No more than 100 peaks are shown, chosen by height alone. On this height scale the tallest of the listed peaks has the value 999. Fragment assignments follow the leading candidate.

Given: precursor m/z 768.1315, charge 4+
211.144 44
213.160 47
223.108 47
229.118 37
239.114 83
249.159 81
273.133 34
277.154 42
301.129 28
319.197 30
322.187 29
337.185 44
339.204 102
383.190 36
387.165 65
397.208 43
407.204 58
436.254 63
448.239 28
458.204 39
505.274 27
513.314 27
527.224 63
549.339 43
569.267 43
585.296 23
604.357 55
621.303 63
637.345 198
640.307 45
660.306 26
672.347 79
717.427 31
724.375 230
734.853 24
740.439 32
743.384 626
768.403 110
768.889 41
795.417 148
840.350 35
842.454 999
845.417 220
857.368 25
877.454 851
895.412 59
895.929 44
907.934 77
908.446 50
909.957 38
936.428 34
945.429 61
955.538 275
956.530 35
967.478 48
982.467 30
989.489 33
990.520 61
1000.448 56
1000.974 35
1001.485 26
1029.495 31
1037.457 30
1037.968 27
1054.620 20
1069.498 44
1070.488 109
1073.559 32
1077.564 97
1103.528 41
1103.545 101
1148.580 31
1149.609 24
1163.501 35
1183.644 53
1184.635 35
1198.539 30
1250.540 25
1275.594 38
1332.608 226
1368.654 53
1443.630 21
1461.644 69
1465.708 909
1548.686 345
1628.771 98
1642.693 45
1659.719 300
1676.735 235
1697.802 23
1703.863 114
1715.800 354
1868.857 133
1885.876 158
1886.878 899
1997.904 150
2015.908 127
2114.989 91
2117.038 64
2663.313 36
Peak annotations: 322.187 y2 +FR, 637.345 y5 +PAF, 724.375 y6 +S, 795.417 y7 +A, 989.489 y8 +H(+57.02), 1103.545 y9 +N, 1275.594 y11 +GD, 1332.608 y12 +G, 1461.644 y13 +E, 1548.686 y14 +S, 1676.735 y15 +Q, 895.412 y16^2 +I, 1886.878 y17 +P, 2015.908 y18 +E, 2114.989 y19 +V, 2663.313 y25, 239.114 b2 +TH, 407.204 b4 +PA, 672.347 b7 +PPA, 743.384 b8 +A, 842.454 b9 +V, 955.538 b10 +I, 1054.620 b11 +V, 1183.644 b12 +E, 1443.630 y13-H2O, 1659.719 y15-NH3, 1868.857 y17-H2O, 1997.904 y18-H2O, 211.144 internal PI, 213.160 internal VI, 229.118 internal VE, 337.185 internal APPA, 339.204 internal PIQ, 436.254 internal PPAAV, 505.274 internal PAPPAA, 549.339 internal PPAAVI
Best hit: THPAPPAAVIVEPIQSEGGDNH(+57.02)ASPAFFR
Reliability: 0.90
Mods: carbamidomethylation on H22
Elemental formula: C137H205N39O42
Mass error: -4.4 ppm
Matched intensity: 54%
Cleavages seen: 20 of 28
Observed mass: 3068.497 Da
Residues the ladder does not order: T1-H2, P3-A4, P5-A7, G19-D20, P25-F27, F28-R29

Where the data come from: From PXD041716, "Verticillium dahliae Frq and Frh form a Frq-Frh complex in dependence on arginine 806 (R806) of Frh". This one is from Verticillium dahliae JR2. Mycelia grown 2 days in simulated xylem medium in light; GFP-trap pull-down; chloroform-methanol extraction; trypsin digestion with RapiGest; StageTip cleanup; LC-MS/MS on Q Exactive HF (HCD); MaxQuant/Perseus label-free analysis. The sample: strain: JR2; material: mycelium; medium: simulated xylem medium; time: 2 days; extract: GFP pull-down eluate. The protein sample was treated with trypsin for digestion. The data come from Q Exactive HF. Fragment m/z values are singly charged equivalents where a charge could be assigned, and as recorded otherwise.